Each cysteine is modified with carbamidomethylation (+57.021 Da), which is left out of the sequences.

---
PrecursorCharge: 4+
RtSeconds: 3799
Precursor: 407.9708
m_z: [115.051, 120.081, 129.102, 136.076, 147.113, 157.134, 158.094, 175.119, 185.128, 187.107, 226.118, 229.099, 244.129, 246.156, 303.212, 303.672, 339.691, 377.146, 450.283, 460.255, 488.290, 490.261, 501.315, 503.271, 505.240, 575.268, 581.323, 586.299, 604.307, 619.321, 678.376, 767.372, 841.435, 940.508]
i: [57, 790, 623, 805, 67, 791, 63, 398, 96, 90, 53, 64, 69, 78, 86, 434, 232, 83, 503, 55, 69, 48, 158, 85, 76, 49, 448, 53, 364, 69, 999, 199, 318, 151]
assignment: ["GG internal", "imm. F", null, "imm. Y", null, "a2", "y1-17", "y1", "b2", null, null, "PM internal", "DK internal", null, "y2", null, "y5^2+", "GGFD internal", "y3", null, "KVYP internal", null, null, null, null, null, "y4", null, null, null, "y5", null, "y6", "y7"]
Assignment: ALGGFDKVYPMFKR
ID confidence: firm, 99%
Mods: none
Chemical formula: C77H117N19O18S
Monoisotopic mass: 1627.8545 Da
Mass error: -0.2 ppm
Share of listed intensity explained: 71%
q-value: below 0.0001
Protein match: Serine hydrolase (IGS65_004845, A0AAX1JYJ1)
Measured neutral mass: 1627.854 Da

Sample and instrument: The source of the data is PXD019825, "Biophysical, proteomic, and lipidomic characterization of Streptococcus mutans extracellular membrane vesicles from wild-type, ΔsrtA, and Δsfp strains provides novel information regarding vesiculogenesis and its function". Taxon: Streptococcus mutans serotype C. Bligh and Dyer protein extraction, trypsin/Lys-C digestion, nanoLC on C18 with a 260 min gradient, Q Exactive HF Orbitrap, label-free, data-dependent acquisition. Conditions of this sample: material: cytoplasmic membrane; medium: Terleckyj defined medium; genotype: wild type. Digest: trypsin. The instrument used was Q Exactive HF.